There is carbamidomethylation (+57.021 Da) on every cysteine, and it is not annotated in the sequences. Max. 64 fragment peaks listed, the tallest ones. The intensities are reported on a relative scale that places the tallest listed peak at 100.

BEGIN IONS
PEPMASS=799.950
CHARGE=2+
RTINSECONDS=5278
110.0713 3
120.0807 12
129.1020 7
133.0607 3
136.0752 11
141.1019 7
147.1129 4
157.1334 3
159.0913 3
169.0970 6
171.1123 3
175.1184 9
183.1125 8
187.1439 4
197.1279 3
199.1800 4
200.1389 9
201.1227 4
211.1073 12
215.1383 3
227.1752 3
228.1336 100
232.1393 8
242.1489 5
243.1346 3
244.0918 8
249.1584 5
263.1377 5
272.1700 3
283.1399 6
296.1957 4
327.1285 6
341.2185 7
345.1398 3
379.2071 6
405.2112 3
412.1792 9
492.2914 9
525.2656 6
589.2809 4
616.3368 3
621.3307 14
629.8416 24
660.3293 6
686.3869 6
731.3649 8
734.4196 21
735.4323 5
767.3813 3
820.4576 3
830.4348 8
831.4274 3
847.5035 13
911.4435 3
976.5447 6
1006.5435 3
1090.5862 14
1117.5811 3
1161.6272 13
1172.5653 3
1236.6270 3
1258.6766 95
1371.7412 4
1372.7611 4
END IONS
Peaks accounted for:
y1	175.1184
y2	232.1393
y3	379.2071
y4	492.2914
y5	621.3307
y6	734.4196
y7	847.5035
y8	976.5447
y9	1090.5862
y10	1161.6272
y11	1258.6766
y11++	629.8416
y12	1371.7412
y12++	686.3869
b2	228.1336
b3	341.2185
b2-NH3	211.1073
a2	200.1389
PA-CO internal	141.1019
PA internal	169.0970
IL-CO internal	199.1800
EI-CO internal	215.1383
IL internal	227.1752
EI internal	243.1346
NE internal	244.0918
PAN internal	283.1399
PANE internal	412.1792
PANEI internal	525.2656
imm. F	120.0807
Candidates: {"LNIPANEILELFGR": 0.99}
Modified residues: none
Calculated mass: 1597.8828 Da
Matched intensity: 74%
Backbone bonds with an ion: 12 of 13
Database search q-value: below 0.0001
Order not shown by the fragments: L1-N2

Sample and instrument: The specimen is from Nasonia vitripennis. Protein digestion was performed with trypsin. The data come from Q Exactive HF.